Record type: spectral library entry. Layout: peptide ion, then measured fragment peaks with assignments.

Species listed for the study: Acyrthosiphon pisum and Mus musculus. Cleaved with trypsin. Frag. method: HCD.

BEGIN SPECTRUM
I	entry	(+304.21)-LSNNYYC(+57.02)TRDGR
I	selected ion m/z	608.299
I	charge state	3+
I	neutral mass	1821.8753
m/z (Th);Relative intensity;ion
110.071;3;
112.087;8;R-NH3 immonium
120.069;6;
136.076;56;Y immonium
150.099;8;
151.096;8;
157.108;3;y_1-H2O
158.092;6;y_1-NH3
161.141;3;
175.119;13;y_1
178.094;3;
179.091;4;
202.082;3;internal SN
215.114;6;y_2-NH3
230.170;6;
232.140;100;y_2
235.189;6;
236.185;7;
264.180;3;
299.099;2;
305.215;6;intact tag
347.168;9;y_3
390.304;3;a_1
417.141;3;
418.299;16;b_1
486.243;3;y_4-NH3
487.320;3;b_2-H2O
505.331;8;b_2
576.324;6;
587.290;11;y_5-NH3
591.379;2;a_3
602.624;5;p-NH3³⁺
602.762;3;y_9²⁺
619.373;20;b_3
651.270;3;y_10-NH3²⁺
659.785;3;y_10²⁺
703.299;12;y_11²⁺
704.314;6;
705.421;4;a_4
716.390;3;b_4-NH3
722.325;3;
730.292;3;
733.416;34;b_4
747.320;30;y_6-NH3
759.840;4;
760.386;4;
764.346;4;y_6
771.308;4;
789.386;4;
796.378;24;b_10²⁺
797.364;7;
804.366;3;
812.372;2;
816.869;3;
817.364;5;
822.864;4;
824.878;4;
825.377;11;
825.875;29;
831.377;14;
833.383;11;
833.885;27;
834.386;81;
834.886;98;
848.384;7;
848.884;9;
867.379;8;
868.485;3;a_5
885.388;3;
896.480;8;b_5
910.384;29;y_7-NH3
920.369;2;
927.411;4;y_7
994.516;3;
1030.441;4;
1073.448;12;y_8-NH3
1083.432;4;
1170.464;3;
1174.459;3;
1187.489;7;y_9-NH3
1249.490;6;
1301.533;6;y_10-NH3
1345.554;7;
1362.576;2;
1363.560;3;
1364.662;3;
1365.651;5;
1371.539;5;
1388.566;19;y_11-NH3
1405.589;3;y_11
1419.609;5;
1430.616;4;
1434.618;3;
1435.629;6;
1436.633;16;
1437.632;22;
1465.638;3;
1501.646;3;
1511.666;5;
1512.666;6;
END SPECTRUM
Posterior probability: 99%

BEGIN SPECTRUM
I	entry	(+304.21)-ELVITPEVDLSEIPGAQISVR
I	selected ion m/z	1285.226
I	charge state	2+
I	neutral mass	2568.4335
m/z (Th);Relative intensity;ion
110.071;3;
120.081;3;
136.076;2;
138.055;2;
141.081;1;
141.193;1;
142.860;4;
158.092;1;y_1-NH3
173.149;2;
175.119;13;y_1
178.053;4;
183.149;2;internal IP-CO
199.108;2;internal TP
210.025;3;
211.144;2;internal IP
226.119;2;internal PGA
227.103;3;internal PE
229.155;2;
230.170;13;
274.188;2;y_2
305.214;8;intact tag
320.160;2;
326.170;2;internal PEV
348.155;1;
354.177;5;internal PGAQ
361.219;4;y_3
406.262;9;a_1
433.253;2;
434.257;55;b_1
441.198;4;internal PEVD
451.320;6;
467.261;5;internal PGAQI
474.303;3;y_4
519.346;9;a_2
522.358;2;
546.339;2;
547.341;66;b_2
548.374;8;
554.289;2;internal PGAQIS
602.362;3;y_5
618.415;14;a_3
635.351;2;
645.405;3;
646.409;100;b_3
653.361;1;
673.399;2;y_6
677.416;1;
730.421;2;y_7
731.498;6;a_4
758.491;2;
759.493;63;b_4
767.441;2;
770.356;2;
806.458;2;
810.446;9;y_8-NH3
815.341;1;
816.515;5;
816.560;2;
827.473;42;y_8
832.546;4;a_5
842.531;9;b_5-H2O
860.541;47;b_5
883.441;2;
905.526;2;
923.535;1;y_9-NH3
940.557;19;y_9
1069.602;4;y_10
1086.637;4;b_7
1115.664;4;
1156.633;8;y_11
1185.704;3;b_8
1231.098;2;
1252.710;2;
1253.621;3;
1263.716;3;
1269.717;37;y_12
1270.719;39;y_12+i
1276.722;8;p-NH3²⁺
1300.734;5;b_9
1301.736;5;b_9+i
1367.718;2;y_13-NH3
1384.744;8;y_13
1385.746;9;y_13+i
1413.821;2;b_10
1414.824;2;b_10+i
1483.814;7;y_14
1484.815;9;y_14+i
1612.866;2;y_15
1613.859;3;y_15+i
1629.888;1;b_12
1630.894;3;b_12+i
1692.899;2;
1709.907;16;y_16
1710.909;33;
1743.981;2;
1766.928;1;
1767.932;3;
1810.954;3;y_17
1811.956;7;y_17+i
1925.041;2;
END SPECTRUM
Posterior probability: 99%